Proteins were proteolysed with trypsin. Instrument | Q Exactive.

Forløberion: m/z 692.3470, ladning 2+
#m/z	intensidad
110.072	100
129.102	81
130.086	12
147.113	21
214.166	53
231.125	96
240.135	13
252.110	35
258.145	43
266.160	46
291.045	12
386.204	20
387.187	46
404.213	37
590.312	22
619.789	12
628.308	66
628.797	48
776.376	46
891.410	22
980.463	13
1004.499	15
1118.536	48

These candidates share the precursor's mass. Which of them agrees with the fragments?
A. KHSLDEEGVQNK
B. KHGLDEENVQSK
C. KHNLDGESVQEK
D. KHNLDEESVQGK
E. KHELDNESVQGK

Best fit: C
Per candidate, the matched b and y ions number 4 for A, 4 for B, 10 for C, 7 for D and 4 for E.

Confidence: 99%
Peak identities: Imm-H at 110.072; y1-H2O at 129.102; y1-NH3 at 130.086; y1 at 147.113; int HN at 252.110; y2-H2O at 258.145; b2 at 266.160; y3-H2O at 386.204; y3-NH3 at 387.187; y3 at 404.213; y5 at 590.312; y11-NH3++ at 619.789; y11++ at 628.308; y7 at 776.376; y8 at 891.410; b9 at 980.463; y9 at 1004.499; y10 at 1118.536